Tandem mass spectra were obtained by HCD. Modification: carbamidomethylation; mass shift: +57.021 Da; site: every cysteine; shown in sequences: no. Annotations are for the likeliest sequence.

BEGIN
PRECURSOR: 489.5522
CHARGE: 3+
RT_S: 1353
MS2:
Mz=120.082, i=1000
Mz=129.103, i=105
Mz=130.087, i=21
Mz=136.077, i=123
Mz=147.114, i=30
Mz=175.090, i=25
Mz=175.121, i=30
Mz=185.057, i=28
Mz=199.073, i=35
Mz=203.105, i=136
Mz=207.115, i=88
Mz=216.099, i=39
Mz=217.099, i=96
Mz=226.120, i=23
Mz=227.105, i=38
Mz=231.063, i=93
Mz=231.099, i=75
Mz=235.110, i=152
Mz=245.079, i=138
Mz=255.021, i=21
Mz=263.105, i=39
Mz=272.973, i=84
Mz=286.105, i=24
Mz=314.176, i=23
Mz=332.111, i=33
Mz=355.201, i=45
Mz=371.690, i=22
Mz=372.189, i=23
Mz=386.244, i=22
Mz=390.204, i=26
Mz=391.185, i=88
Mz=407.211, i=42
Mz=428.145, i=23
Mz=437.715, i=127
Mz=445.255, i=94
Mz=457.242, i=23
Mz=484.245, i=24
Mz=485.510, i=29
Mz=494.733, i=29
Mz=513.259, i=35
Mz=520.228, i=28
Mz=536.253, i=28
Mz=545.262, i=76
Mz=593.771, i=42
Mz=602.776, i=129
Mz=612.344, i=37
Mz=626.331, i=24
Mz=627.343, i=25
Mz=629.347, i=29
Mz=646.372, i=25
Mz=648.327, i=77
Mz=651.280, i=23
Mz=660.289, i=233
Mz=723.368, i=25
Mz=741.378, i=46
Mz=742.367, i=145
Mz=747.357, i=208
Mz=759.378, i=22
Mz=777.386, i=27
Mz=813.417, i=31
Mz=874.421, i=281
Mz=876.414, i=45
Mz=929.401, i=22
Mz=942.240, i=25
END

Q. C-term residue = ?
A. Aspartate, written D.

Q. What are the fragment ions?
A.
120.082,imm F
216.099,internal TN
227.105,internal PE
231.063,internal DD
235.110,a2
245.079,y2-18
263.105,b2
332.111,internal DDT
355.201,internal PEK
386.244,internal KEK
391.185,y3
437.715,y7^2+
484.245,internal PEKE
494.733,y8^2+
520.228,y4
536.253,y9-18^2+
545.262,y9^2+
593.771,b10-18^2+
602.776,b10^2+
612.344,internal PEKEK
648.327,y5
651.280,y11-18^2+
660.289,y11^2+
741.378,internal PEKEKE
874.421,y7
929.401,b8-18

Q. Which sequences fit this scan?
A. FDDTNPEKEKED, 0.99

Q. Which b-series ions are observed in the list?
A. b2 and b10.

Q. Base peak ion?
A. The m/z 120.082 peak is imm F, meaning the immonium ion of phenylalanine.